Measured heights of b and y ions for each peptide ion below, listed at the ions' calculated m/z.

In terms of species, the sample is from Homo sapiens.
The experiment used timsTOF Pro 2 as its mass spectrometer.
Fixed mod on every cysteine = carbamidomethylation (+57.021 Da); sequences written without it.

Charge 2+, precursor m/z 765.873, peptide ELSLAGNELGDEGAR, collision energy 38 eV
330.166 75 b3
432.220 55 y4
443.250 70 b4
514.287 62 b5
547.247 58 y5
571.309 61 b6
604.269 41 y6
685.352 80 b7
717.353 35 y7
846.395 48 y8
927.478 40 b9
960.438 37 y9
1017.460 100 y10
1088.497 35 y11
1288.613 29 y13

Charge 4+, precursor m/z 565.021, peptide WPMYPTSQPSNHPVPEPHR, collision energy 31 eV
409.231 32 y3
415.180 31 b3
538.273 6 y4
578.243 31 b4
585.294 24 y10^2+
633.821 59 y11^2+
635.326 100 y5
675.296 17 b5
741.366 20 y13^2+
776.344 19 b6
831.447 30 y7
840.416 13 y15^2+
863.376 19 b7

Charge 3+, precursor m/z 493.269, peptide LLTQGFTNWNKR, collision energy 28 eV
409.717 38 y6^2+
417.257 24 y3
511.762 100 y8^2+
575.791 51 y9^2+
603.336 24 y4
626.315 77 y10^2+
682.857 36 y11^2+
717.379 26 y5
818.427 24 y6
965.495 43 y7
1022.517 35 y8
1150.575 21 y9
1251.623 14 y10

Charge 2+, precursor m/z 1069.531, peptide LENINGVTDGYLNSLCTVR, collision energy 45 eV
357.177 100 b3
375.235 54 y3
535.266 46 y4
584.304 62 b5
648.350 37 y5
735.382 51 y6
740.394 49 b7
849.425 51 y7
1398.668 66 y12

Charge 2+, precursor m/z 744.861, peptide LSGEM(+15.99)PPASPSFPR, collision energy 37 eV
387.187 52 b4
506.272 43 y4
534.223 28 b5
603.325 100 y5
631.276 53 b6
690.357 48 y6
728.328 59 b7
761.394 47 y7
799.365 40 b8
858.447 61 y8
886.398 40 b9
955.500 52 y9
1102.535 52 y10
1217.551 37 b12

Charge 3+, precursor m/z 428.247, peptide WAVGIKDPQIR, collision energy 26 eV
257.161 44 y4^2+
378.722 3 y6^2+
435.264 22 y7^2+
513.309 69 y9^2+
513.314 100 y4
548.827 23 y10^2+
628.341 23 y5
756.436 33 y6
869.520 16 y7
926.542 21 y8

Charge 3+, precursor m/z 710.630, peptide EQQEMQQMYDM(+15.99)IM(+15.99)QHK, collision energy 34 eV
410.196 44 y6^2+
515.210 76 b4
559.266 72 y4
614.762 62 y9^2+
646.250 42 b5
672.350 47 y5
678.791 86 y10^2+
742.820 100 y11^2+
808.340 50 y12^2+
819.385 59 y6
872.862 75 y13^2+
902.367 45 b7
934.412 48 y7
936.891 48 y14^2+
992.389 73 b15^2+
1097.475 36 y8

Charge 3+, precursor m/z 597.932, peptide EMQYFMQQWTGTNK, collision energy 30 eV
389.149 86 b3
419.225 42 y4
520.273 21 y5
547.258 81 y9^2+
552.212 65 b4
699.281 57 b5
706.352 79 y6
830.321 53 b6
834.410 52 y7
958.380 29 b7
962.469 100 y8

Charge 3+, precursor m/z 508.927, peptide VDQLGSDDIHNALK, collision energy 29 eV
260.197 53 y2
331.234 61 y3
343.161 41 b3
463.241 44 y8^2+
506.757 45 y9^2+
535.267 100 y10^2+
582.336 63 y5
591.809 70 y11^2+
655.839 41 y12^2+
695.420 47 y6
713.352 55 y13^2+
810.447 25 y7
1012.506 58 y9
1069.527 29 y10

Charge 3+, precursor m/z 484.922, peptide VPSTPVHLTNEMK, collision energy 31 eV
261.123 81 y4^2+
278.153 52 y2
486.253 93 y8^2+
521.239 88 y4
534.779 97 y9^2+
581.329 46 b6
622.286 83 y5
628.819 85 y11^2+
677.345 90 y12^2+
718.388 67 b7
735.371 100 y6
831.472 60 b8
872.429 42 y7
1068.551 52 y9

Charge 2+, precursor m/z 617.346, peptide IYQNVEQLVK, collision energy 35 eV
359.265 100 y3
487.324 81 y4
616.366 34 y5
618.325 32 b5
715.435 86 y6
829.478 57 y7
957.536 80 y8
1120.600 32 y9

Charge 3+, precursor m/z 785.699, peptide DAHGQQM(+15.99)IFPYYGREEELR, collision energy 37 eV
288.203 100 y2
324.130 60 b3
417.246 91 y3
637.269 70 b6
656.320 83 y10^2+
729.854 85 y11^2+
784.304 30 b7
786.396 47 y12^2+
923.943 97 y14^2+
1016.483 91 y16^2+
1034.447 59 b17^2+
1044.457 26 b9

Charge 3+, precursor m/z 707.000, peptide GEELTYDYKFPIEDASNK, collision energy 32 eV
316.114 40 b3
419.225 35 y4
429.198 52 b4
437.219 39 y8^2+
530.246 24 b5
534.252 28 y5
574.801 36 y10^2+
623.785 34 b10^2+
656.333 41 y11^2+
663.294 61 y6
672.311 60 b11^2+
713.846 39 y12^2+
776.378 32 y7
795.378 100 y13^2+
808.336 14 b7
845.902 51 y14^2+
850.888 24 b14^2+
873.431 58 y8
902.444 35 y15^2+
966.965 43 y16^2+
971.399 20 b8
1020.500 14 y9
1099.494 26 b9